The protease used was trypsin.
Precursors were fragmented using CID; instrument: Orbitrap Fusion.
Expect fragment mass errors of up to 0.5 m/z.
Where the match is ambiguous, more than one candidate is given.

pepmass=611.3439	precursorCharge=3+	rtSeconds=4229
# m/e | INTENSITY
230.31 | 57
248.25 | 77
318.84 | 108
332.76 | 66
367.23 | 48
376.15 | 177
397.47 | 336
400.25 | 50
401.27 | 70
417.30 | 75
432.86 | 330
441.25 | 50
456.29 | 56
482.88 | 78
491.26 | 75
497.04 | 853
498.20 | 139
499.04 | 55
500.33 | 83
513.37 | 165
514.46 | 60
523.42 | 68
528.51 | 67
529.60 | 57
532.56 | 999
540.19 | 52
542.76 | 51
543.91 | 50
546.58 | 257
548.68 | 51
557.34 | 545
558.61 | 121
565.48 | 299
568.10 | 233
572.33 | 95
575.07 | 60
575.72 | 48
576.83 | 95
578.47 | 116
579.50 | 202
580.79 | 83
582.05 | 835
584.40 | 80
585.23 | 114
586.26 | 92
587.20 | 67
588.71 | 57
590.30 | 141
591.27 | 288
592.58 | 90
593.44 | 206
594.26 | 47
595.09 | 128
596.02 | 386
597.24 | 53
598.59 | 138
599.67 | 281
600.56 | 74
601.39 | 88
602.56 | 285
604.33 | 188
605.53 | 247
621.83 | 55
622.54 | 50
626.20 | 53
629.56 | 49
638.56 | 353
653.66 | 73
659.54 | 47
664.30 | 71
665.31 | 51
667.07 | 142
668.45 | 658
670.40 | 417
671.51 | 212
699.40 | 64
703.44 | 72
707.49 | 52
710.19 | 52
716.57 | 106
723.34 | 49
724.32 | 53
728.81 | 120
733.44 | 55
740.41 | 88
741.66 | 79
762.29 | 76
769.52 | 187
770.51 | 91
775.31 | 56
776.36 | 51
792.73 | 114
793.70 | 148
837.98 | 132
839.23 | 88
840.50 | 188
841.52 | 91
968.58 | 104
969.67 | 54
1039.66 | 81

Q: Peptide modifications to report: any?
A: Affirmative: a TMT 6/10/11-plex tag on the N-terminus and carbamidomethylation on C2.

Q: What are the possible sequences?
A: [+229.1629]-HC[+57.0215]HEAQAVLGVLLR (99%)

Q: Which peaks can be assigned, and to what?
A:
b1 367.23
b4^2+ 397.47
y3 401.27
b5^2+ 432.86
b6^2+ 497.04
y4 500.33
b7^2+ 532.56
y5 557.34
b8^2+ 582.05
y11^2+ 585.23
p-18^3+ 605.53
b9^2+ 638.56
b3 664.30
b10^2+ 667.07
y6 670.40
y6 iso1 671.51
b11^2+ 716.57
y13^2+ 733.44
y7 769.52
y7 iso1 770.51
b4-18 775.31
y8 840.50
y8 iso1 841.52
y9 968.58
y9 iso1 969.67
y10 1039.66

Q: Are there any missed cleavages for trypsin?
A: The peptide contains none.

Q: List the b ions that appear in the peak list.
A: b1, b3, b4, b5, b6, b7, b8, b9, b10 and b11.

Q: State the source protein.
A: Transducin beta-like protein 3 (TBL3, Q12788), residues 727 to 740.

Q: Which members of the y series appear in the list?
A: y3, y4, y5, y6, y7, y8, y9, y10, y11 and y13.